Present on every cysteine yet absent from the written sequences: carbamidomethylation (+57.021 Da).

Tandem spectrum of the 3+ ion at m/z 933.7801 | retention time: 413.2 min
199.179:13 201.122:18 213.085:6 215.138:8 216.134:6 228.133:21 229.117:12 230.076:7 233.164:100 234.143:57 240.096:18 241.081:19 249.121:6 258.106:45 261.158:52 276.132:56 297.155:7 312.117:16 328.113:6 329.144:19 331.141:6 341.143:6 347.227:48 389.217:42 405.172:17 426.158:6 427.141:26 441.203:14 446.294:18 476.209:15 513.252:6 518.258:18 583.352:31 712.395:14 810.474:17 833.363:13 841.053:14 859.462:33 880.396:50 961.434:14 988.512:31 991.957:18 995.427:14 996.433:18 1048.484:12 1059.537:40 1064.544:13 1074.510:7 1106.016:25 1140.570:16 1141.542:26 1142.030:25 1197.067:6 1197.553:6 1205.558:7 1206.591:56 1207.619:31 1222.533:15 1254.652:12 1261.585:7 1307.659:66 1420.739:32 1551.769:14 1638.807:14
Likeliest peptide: IFQEADLDNDSMLTFAEFEHVISK - very strong
PTMs: none
Mass error: +2.7 ppm
Matched intensity: 62%
Observed mass: 2798.318 Da
Order not fixed by the main ion series: I1-F2, D6-L7, D8-D10, T14-F15, S23-K24
Peak assignments: {"IS internal": 201.122, "y4-NH3(2+)": 215.138, "y2-H2O": 216.134, "DL internal": 229.117, "DN internal": 230.076, "a2": 233.164, "y2": 234.143, "QE-H2O internal": 240.096, "TF internal": 249.121, "QE internal": 258.106, "b2": 261.158, "FQ internal": 276.132, "QEA internal": 329.144, "y3": 347.227, "b3": 389.217, "FQE internal": 405.172, "y4": 446.294, "FQEA internal": 476.209, "b4": 518.258, "y5": 583.352, "y6": 712.395, "y7": 859.462, "y8": 988.512, "y17(2+)": 991.957, "y9": 1059.537, "y19(2+)": 1106.016, "y11": 1307.659, "y12": 1420.739, "y13": 1551.769, "y14": 1638.807}

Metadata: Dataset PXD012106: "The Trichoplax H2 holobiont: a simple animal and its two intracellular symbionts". The sample was sourced from Trichoplax sp. H2. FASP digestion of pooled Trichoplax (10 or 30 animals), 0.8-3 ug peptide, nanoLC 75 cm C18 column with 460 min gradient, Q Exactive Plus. Peptides were generated by digestion with trypsin. Fragmented by HCD.